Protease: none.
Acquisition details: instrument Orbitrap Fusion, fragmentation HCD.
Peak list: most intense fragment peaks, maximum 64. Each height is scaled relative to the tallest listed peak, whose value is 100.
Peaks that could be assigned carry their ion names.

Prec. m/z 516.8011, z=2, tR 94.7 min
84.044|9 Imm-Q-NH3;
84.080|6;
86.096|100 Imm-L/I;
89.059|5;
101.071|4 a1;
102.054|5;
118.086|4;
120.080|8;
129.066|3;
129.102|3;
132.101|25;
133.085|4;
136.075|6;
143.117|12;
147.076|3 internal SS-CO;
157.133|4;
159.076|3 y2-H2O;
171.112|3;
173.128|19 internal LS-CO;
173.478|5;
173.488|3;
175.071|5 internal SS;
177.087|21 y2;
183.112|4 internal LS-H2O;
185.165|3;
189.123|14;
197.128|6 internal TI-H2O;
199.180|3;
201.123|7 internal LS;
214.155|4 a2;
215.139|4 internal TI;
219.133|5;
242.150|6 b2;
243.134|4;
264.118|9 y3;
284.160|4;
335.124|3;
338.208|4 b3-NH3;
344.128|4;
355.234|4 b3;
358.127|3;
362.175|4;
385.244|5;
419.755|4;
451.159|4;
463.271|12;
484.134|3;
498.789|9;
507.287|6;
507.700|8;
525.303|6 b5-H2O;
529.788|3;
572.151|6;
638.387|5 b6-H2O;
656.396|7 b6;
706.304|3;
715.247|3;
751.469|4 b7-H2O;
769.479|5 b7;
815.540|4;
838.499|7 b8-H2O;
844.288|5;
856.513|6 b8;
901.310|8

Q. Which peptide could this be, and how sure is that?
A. QLLSTILSSA, very high, 99%